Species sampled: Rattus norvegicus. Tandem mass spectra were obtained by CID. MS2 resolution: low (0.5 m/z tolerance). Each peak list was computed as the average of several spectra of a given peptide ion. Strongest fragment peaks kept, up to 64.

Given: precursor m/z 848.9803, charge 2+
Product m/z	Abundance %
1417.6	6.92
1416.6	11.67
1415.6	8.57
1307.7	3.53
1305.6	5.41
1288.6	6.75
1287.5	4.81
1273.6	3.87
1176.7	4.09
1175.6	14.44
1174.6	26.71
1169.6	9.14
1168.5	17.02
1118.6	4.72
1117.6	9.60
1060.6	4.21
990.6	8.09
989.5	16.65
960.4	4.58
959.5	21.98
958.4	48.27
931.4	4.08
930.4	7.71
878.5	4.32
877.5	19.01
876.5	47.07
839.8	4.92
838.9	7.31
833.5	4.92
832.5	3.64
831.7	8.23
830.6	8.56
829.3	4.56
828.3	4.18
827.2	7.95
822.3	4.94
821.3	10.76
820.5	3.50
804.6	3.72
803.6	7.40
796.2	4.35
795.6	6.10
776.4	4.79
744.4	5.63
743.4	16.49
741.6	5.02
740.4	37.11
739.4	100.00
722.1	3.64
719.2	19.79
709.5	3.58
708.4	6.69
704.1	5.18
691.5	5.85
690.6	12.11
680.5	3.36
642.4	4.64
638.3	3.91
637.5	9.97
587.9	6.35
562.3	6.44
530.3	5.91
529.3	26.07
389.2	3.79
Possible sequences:
* FLYVGGALHPLPSGLR - 99%
Modifications: none
Order not shown by the fragments: F1-L2, P12-R16
Peak identities:
y5 529.3
y5 isotope 530.3
b5-18 562.3
y12^2 587.9
y13^2 637.5
y6 642.4
b7 708.4
b7 isotope 709.5
y14^2 719.2
y7 739.4
y7 isotope 740.4
b8 821.3
b8 isotope 822.3
y8 876.5
y8 isotope 877.5
b9 958.4
b9 isotope 959.5
y9 989.5
y9 isotope 990.6
y10 1060.6
y11 1117.6
y11 isotope 1118.6
b11 1168.5
b11 isotope 1169.6
y12 1174.6
y12 isotope 1175.6
y13 1273.6